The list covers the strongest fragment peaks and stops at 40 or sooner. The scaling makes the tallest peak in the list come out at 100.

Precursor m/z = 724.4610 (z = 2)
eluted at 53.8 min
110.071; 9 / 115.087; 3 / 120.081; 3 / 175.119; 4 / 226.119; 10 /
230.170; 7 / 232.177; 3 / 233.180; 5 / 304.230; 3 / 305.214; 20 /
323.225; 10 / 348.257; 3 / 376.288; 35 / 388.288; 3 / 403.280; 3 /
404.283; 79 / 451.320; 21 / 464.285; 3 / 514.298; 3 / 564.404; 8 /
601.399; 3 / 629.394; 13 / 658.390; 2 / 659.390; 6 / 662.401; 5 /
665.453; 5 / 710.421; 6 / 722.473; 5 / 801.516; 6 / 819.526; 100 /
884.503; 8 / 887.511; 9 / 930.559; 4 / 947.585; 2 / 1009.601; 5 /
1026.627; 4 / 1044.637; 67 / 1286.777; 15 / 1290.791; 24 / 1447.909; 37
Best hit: (+304.21)-VPQPGTLK(+304.21)
Probability correct: 0.99
Lower-ranked matches: nothing close
Mods: a TMTpro tag on the N-terminus and a TMTpro tag on K8; Molecular formula: C54[13C]14H116N12[15N]4O17; Mass error: +1.3 ppm; Intensity explained: 75%; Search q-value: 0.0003; Measured neutral mass: 1446.907 Da
Ion assignments: 226.119 (internal-PQ) | 305.214 (cleaved tag) | 376.288 (a1) | 404.283 (b1) | 451.320 (y1) | 564.404 (y2) | 601.399 (a3) | 629.394 (b3) | 665.453 (y3) | 722.473 (y4) | 801.516 (y5-H2O) | 819.526 (y5) | 930.559 (y6-NH3) | 947.585 (y6) | 1026.627 (y7-H2O) | 1044.637 (y7) | 1447.909 (precursor)

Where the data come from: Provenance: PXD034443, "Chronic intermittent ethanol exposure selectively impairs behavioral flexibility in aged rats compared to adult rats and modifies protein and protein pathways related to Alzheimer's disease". Organism: Rattus norvegicus. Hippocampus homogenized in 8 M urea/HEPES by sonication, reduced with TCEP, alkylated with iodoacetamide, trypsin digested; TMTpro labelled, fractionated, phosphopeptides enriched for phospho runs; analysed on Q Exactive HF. Sample conditions: material: hippocampus; time: aged (70 weeks old at start); tmt mix: ethanol gavage and water gavage rats; fraction: 12. The digest was prepared with trypsin. Instrument of acquisition: Q Exactive HF.